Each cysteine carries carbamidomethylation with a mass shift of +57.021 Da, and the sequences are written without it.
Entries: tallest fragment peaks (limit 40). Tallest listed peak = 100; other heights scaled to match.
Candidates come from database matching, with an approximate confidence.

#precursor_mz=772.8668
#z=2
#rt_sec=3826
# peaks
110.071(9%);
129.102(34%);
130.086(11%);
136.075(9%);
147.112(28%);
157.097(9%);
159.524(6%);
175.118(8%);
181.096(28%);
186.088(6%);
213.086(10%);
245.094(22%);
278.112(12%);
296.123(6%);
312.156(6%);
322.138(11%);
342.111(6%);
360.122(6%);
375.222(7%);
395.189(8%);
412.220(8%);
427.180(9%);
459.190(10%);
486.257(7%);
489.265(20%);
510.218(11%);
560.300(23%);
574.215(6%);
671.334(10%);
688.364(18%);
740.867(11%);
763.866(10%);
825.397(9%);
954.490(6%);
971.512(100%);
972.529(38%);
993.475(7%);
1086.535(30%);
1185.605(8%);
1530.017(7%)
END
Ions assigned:
  147.112 y1
  375.222 y3
  489.265 y4
  560.300 y5
  688.364 y6
  971.512 y9
  486.257 y9^2
  1086.535 y10
  1185.605 y11
  245.094 b2
  360.122 b3
  459.190 b4
  574.215 b5
  129.102 y1-18
  130.086 y1-17
  671.334 y6-17
  954.490 y9-17
  181.096 b2-64
  296.123 b3-64
  342.111 b3-18
  395.189 b4-64
  510.218 b5-64
  740.867 p-64^2
  186.088 AN internal
  213.086 PD internal
  312.156 PDV internal
  412.220 PSVQ internal
  427.180 PDVD internal
Best match: M[Oxidation]PDVDPSVQANLDK [confident, 99%]
Modifications: oxidation on M1; Calculated monoisotopic mass: 1543.7188 Da; Intensity explained: 77%; Backbone bonds with an ion: 9 of 13; Stretches of unproven order: M1-P2, P6-V8, L12-D13

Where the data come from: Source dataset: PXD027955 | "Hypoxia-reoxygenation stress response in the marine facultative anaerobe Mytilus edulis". Origin (species): Mytilus edulis. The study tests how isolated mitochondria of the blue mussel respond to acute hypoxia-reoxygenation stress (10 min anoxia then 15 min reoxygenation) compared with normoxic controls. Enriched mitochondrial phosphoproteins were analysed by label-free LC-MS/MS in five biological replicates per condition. Experimental condition: material: digestive gland mitochondria; extract: phosphoprotein enrichment; treatment: normoxic control. Digestion protease: trypsin. Measured on Q Exactive.